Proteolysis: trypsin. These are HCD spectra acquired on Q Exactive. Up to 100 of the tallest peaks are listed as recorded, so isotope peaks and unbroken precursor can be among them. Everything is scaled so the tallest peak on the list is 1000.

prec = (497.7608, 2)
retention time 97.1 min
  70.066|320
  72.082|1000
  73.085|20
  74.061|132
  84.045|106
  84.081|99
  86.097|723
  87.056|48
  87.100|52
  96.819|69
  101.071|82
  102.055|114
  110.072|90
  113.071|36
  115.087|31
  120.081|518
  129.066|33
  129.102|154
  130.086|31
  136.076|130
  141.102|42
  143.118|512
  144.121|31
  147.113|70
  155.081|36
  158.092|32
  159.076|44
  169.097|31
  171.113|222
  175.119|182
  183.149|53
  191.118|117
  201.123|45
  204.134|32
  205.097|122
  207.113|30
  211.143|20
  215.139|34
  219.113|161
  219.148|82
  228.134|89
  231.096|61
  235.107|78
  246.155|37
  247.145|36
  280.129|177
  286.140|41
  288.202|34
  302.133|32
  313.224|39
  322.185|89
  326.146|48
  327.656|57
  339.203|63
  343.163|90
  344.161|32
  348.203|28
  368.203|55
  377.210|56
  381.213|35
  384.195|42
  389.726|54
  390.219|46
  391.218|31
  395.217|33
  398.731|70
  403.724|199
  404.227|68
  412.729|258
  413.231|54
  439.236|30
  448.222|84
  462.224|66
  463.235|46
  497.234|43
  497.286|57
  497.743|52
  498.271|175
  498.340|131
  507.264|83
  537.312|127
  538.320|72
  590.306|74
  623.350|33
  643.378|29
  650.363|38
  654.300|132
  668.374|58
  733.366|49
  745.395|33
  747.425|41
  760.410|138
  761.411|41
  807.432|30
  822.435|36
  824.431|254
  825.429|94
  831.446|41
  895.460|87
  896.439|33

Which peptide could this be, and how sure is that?
VAGLM[+15.9949]NAFR [0.99]

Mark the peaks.
72.082: immonium V | 73.085: immonium V 13C | 86.097: immonium L/I | 87.056: immonium N | 87.100: immonium L/I 13C | 101.071: internal-AG-CO | 120.081: immonium F | 129.066: internal-AG | 143.118: a2 | 144.121: a2 13C | 158.092: y1-NH3 | 171.113: b2 | 175.119: y1 | 191.118: internal-AF-CO | 219.113: internal-AF | 228.134: b3 | 322.185: y2 | 327.656: y5^2 | 384.195: y6^2 | 448.222: y8^2 | 507.264: y4 | 590.306: y5-CH4SO | 654.300: y5 | 760.410: y7-CH4SO | 761.411: y7-CH4SO 13C | 831.446: y8-CH4SO